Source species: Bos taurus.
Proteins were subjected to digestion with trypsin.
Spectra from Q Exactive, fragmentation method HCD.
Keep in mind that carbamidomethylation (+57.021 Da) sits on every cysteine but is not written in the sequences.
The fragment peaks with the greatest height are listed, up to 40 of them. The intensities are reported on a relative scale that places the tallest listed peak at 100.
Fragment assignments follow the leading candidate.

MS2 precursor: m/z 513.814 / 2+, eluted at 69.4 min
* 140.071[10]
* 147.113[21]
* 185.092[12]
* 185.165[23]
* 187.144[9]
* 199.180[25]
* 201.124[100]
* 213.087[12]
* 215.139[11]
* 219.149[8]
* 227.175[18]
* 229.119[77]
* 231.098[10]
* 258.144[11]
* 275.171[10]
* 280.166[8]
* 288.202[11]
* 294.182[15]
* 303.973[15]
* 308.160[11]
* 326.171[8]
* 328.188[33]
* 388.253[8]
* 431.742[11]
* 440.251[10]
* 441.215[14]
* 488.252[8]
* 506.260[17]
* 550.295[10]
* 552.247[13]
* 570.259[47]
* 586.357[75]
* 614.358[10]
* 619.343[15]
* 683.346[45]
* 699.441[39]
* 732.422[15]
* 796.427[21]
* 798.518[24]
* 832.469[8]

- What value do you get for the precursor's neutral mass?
  1025.613 Da, from (m/z − 1.00728) × 2.

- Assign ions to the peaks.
  147.113: y1, 187.144: int(TI-CO), 201.124: a2, 215.139: int(TI), 229.119: b2, 258.144: y2-NH3, 275.171: y2, 328.188: b3, 388.253: y3, 440.251: int(PTIQ), 586.357: y5, 699.441: y6

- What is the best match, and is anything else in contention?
  DLVLPTIQK - very strong, 99%
Looks chimeric with: ETLLEM(ox)FK, 2+, precursor 513.76. Ions: 231.098: b2, 294.182: y2, 441.215: y3, 570.259: y4, 683.346: y5, 796.427: y6